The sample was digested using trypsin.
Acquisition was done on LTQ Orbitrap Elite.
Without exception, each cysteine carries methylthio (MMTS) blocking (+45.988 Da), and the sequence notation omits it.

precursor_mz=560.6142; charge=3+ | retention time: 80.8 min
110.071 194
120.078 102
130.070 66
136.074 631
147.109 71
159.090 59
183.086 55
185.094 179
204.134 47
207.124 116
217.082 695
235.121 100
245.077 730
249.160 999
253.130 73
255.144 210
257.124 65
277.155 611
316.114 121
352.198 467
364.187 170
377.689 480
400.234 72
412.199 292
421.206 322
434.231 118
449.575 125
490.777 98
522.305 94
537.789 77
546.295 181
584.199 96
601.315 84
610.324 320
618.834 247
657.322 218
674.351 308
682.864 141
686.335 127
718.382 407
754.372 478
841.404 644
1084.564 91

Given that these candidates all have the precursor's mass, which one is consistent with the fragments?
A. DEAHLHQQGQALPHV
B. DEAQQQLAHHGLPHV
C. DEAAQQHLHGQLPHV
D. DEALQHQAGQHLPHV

The answer is B, DEAQQQLAHHGLPHV. A count of matched b and y ions gives 6 for A, 10 for B, 6 for C and 6 for D.

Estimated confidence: confident
Explained peaks: 255.144 (y2 +HV), 352.198 (y3 +P), 522.305 (y5 +GL), 434.231 (y8(2+) +AHH), 490.777 (y9(2+) +L), 618.834 (y11(2+) +QQ), 682.864 (y12(2+) +Q), 718.382 (y13(2+) +A), 245.077 (b2 +DE), 316.114 (b3 +A), 546.295 (y10-NH3(2+)), 610.324 (y11-NH3(2+)), 674.351 (y12-NH3(2+)), 217.082 (a2), 207.124 (internal PH-CO), 235.121 (internal PH), 257.124 (internal QQ), 110.071 (Imm-H)